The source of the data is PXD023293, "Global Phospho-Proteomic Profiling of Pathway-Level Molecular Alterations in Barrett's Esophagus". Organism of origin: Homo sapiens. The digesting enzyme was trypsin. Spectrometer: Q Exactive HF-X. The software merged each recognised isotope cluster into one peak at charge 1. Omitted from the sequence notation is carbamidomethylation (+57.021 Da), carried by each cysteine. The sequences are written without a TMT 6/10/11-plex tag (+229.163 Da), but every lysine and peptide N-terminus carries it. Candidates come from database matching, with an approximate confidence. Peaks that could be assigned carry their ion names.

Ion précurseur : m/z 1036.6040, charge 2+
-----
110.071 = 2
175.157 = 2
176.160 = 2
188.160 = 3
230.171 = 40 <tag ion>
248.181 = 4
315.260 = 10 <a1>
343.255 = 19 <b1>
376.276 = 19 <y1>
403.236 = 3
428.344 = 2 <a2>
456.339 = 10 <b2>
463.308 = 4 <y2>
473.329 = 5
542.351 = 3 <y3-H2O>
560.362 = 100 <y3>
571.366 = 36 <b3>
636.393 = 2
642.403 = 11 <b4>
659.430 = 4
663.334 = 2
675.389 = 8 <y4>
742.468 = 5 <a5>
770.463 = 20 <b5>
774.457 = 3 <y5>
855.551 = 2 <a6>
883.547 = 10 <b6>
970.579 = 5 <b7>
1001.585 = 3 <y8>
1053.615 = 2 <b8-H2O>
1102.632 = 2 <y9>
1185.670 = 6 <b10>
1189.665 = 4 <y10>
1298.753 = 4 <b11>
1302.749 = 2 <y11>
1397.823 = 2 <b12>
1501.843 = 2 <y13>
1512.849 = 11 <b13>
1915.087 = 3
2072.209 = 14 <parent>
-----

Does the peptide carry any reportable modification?
None to report.

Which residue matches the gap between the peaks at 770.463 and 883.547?
Difference 113.084, in line with leucine or isoleucine (L/I) (residue mass 113.084).

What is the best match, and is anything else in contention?
LLDAQLSTGGIVDPSK
ID confidence: confident, 99%

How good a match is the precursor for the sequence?
From the calculated m/z, 1036.6038, an error of +0.2 ppm follows.

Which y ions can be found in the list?
y1, y2, y3, y4, y5, y8, y9, y10, y11 and y13.

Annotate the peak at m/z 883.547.
Peak m/z 883.547 -> b6: the first 6 residues (LLDAQL), charge 1+.